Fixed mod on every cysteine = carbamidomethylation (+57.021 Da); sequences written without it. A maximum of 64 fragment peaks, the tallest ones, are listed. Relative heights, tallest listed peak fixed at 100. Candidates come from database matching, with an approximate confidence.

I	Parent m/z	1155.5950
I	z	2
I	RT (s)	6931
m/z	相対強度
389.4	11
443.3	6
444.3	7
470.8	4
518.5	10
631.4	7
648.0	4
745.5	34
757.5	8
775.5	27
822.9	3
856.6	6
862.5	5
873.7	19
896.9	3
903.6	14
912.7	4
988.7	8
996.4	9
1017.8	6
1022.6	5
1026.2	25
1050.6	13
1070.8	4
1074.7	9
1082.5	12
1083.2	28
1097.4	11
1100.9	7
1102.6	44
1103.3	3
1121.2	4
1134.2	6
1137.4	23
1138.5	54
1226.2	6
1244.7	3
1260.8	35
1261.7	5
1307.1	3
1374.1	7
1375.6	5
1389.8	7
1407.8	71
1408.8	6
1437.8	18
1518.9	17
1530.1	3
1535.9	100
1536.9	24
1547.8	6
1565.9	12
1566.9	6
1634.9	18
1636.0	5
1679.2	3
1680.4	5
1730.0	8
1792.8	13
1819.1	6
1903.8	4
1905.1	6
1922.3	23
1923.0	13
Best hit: TSFVGALVQFCNLQNLEEIK
Match confidence: 0.99
Mods: only the fixed ones; Formula: C103H164N26O32S; Organism: Saccharomyces cerevisiae; Stretches of unproven order: T1-G5, A6-L7, C11-L13, E18-K20
Labelled peaks: [(1535.9, "y12"), (1407.8, "y11"), (1260.8, "y10"), (745.5, "y6"), (775.5, "b8"), (1536.9, "y12+i"), (873.7, "y7"), (1437.8, "b13"), (1634.9, "y13"), (1518.9, "y12-NH3"), (903.6, "b9"), (1050.6, "b10"), (1565.9, "b14"), (389.4, "y3"), (518.5, "y4"), (1730.0, "y14-H2O"), (757.5, "b8-H2O"), (1389.8, "y11-H2O"), (631.4, "y5"), (856.6, "y7-NH3"), (1547.8, "b14-H2O"), (1905.1, "b17-NH3"), (1819.1, "y15"), (1566.9, "b14+i"), (1408.8, "y11+i"), (1636.0, "y13+i"), (1261.7, "y10+i")]

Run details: The origin of the sample is Saccharomyces cerevisiae. Conditions of this sample: material: mother cells; treatment: alpha-factor synchronization; time: one cell cycle after G1 release; fraction: fraction 5. Enzyme used for proteolysis: trypsin. The mass spectrometer used for acquisition was LTQ Orbitrap. Expect fragment mass errors of up to 0.5 m/z.